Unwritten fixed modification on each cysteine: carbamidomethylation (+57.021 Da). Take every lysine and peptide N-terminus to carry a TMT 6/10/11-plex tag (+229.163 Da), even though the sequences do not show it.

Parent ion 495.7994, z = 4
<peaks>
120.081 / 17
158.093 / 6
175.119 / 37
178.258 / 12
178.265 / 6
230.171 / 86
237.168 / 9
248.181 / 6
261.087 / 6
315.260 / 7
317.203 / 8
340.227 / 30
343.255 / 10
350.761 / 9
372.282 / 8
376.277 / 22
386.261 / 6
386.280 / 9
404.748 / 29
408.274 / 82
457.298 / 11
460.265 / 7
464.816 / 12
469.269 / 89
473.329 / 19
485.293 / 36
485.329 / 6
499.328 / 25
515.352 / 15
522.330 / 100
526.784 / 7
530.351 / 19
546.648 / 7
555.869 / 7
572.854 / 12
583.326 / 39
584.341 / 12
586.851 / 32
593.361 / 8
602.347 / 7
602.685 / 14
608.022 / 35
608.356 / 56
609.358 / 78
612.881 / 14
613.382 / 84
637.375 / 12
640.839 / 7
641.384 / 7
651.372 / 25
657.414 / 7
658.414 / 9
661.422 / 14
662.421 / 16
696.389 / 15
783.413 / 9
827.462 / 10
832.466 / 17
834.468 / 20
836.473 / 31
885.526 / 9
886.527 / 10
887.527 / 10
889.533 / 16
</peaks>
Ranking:
1. LKDIDEEFKR: 99%
Chemical formula: C81[13C]12H153N18[15N]3O25; Monoisotopic mass: 1979.1660 Da; Measured neutral mass: 1979.168 Da; Order not fixed by the main ion series: F8-K9
Peak labels:
- 120.081: imm F
- 158.093: y1-NH3
- 175.119: y1
- 230.171: tag ion
- 315.260: a1
- 340.227: y3++
- 343.255: b1
- 350.761: b2++
- 404.748: y4++
- 408.274: b3++
- 460.265: y5-H2O++
- 464.816: b4++
- 469.269: y5++
- 515.352: y2-NH3
- 522.330: b5++
- 526.784: y6++
- 546.648: y9+++
- 583.326: y7++
- 586.851: b6++
- 640.839: y8++
- 651.372: b7++
- 662.421: y3-NH3

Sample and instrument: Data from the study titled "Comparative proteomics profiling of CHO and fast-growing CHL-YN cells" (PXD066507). The sample analysed here came from Cricetulus griseus. The proteins had been digested by trypsin. Spectra from Orbitrap Fusion Lumos, fragmentation method HCD.